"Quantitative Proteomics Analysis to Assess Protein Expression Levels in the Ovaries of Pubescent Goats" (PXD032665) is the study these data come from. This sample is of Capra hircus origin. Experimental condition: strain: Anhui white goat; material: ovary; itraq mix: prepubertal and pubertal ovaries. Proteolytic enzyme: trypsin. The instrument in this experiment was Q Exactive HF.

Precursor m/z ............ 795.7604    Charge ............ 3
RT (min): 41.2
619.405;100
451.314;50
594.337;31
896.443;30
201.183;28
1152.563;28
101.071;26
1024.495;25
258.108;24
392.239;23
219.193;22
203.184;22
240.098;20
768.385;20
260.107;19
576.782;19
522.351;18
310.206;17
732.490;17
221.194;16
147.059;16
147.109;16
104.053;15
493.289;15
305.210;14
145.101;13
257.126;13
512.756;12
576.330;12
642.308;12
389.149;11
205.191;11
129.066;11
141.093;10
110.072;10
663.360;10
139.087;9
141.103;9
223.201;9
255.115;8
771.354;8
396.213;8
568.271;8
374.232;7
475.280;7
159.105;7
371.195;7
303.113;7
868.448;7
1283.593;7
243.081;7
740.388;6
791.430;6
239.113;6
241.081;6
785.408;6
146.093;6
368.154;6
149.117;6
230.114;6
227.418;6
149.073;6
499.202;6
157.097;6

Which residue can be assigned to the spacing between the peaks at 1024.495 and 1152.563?
A difference of 128.068 is observed; it matches glutamine (Q), residue mass 128.059.

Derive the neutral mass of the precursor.
By the relation M = (m/z − 1.00728) × 3, M is 2384.259 Da.

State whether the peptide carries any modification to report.
Yes. To report: an iTRAQ 8-plex tag on the N-terminus, propionamide on C4 and an iTRAQ 8-plex tag on K15.

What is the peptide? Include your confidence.
(+304.21)-STTC(+71.04)QQQMQELLPAK(+304.21) [high, 90%]

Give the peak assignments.
451.314 y1 +K(+304.21), 522.351 y2 +A, 619.405 y3 +P, 310.206 y3^2+, 732.490 y4 +L, 392.239 b1 +(+304.21)-S, 493.289 b2 +T, 594.337 b3 +T, 768.385 b4 +C(+71.04), 896.443 b5 +Q, 1024.495 b6 +Q, 1152.563 b7 +Q, 1283.593 b8 +M, 475.280 b2-H2O, 576.330 b3-H2O, 740.388 a4, 868.448 a5, 230.114 int QE-CO, 240.098 int QE-H2O, 258.108 int QE, 260.107 int QM, 303.113 int C(+71.04)Q, 389.149 int MQE, 101.071 Q immonium, 104.053 M immonium, 305.210 cleaved tag

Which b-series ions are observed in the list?
b1, b2, b3, b4, b5, b6, b7 and b8.